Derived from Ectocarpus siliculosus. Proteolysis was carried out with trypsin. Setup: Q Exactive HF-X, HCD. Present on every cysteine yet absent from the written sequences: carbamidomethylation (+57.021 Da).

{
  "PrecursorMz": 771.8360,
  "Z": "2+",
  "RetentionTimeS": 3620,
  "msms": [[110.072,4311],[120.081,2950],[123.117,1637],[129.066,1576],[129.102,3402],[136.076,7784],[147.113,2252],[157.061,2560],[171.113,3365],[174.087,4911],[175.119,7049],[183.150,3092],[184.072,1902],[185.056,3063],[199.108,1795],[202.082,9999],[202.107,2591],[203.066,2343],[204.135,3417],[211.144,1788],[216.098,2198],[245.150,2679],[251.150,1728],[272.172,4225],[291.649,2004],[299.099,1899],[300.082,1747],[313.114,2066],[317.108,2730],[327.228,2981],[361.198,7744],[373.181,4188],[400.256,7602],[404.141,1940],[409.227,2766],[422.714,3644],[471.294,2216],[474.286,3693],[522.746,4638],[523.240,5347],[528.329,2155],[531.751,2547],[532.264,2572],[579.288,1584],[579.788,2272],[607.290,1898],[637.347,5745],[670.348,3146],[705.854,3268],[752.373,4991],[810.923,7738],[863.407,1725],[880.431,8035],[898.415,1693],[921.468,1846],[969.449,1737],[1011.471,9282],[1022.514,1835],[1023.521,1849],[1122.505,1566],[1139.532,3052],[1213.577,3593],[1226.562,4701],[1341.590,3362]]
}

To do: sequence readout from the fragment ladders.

The precursor is at m/z 771.8360, its charge is 2+, and its neutral mass is 1541.657 Da.

y ladder, starting at 19.018 for water plus a proton, read from the C-terminus:
y1 175.119: +156.101 = R
y2 361.198: +186.079 = W
y3 474.286: +113.088 = L/I
y4 637.347: +163.061 = Y
y5 752.373: +115.026 = D
y6 880.431: +128.058 = Q
y7 1011.471: +131.040 = M
y8 1139.532: +128.061 = Q
y9 1226.562: +87.030 = S
y10 1341.590: +115.028 = D
Spacing between the final y ion and MH+: 201.07 = a gap that could be N + S

b series (read from the N-terminus; start 1.007, a proton):
b2 202.082: +201.075 = a gap that could be N + S
b3 317.108: +115.026 = D
b4 404.141: +87.033 = S

From these steps alone: {201.075}DSQMQDYLWR. Mass does not tell L from I, so L stands for either.

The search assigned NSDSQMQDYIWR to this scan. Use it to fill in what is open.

- NS: calculated 201.075, observed 201.075
Whole peptide: calculated 1541.657 Da, measured 1541.657.

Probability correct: 0.99
Labelled peaks: 136.076 -> imm Y; 174.087 -> a2; 175.119 -> y1; 184.072 -> b2-H2O; 185.056 -> b2-NH3; 202.082 -> b2; 203.066 -> int(SD); 216.098 -> int(SQ); 299.099 -> b3-H2O; 300.082 -> b3-NH3; 317.108 -> b3; 361.198 -> y2; 404.141 -> b4; 474.286 -> y3; 637.347 -> y4; 752.373 -> y5; 863.407 -> y6-NH3; 880.431 -> y6; 1011.471 -> y7; 1122.505 -> y8-NH3; 1139.532 -> y8; 1226.562 -> y9; 1341.590 -> y10
Further peaks fit a co-eluting peptide: HLGHHYVMSLLTGYTEAPVGK, 3+, precursor 770.73. Ions: 147.113 -> y1; 204.135 -> y2; 251.150 -> b2; 400.256 -> y4; 471.294 -> y5; 921.468 -> y9; 1022.514 -> y10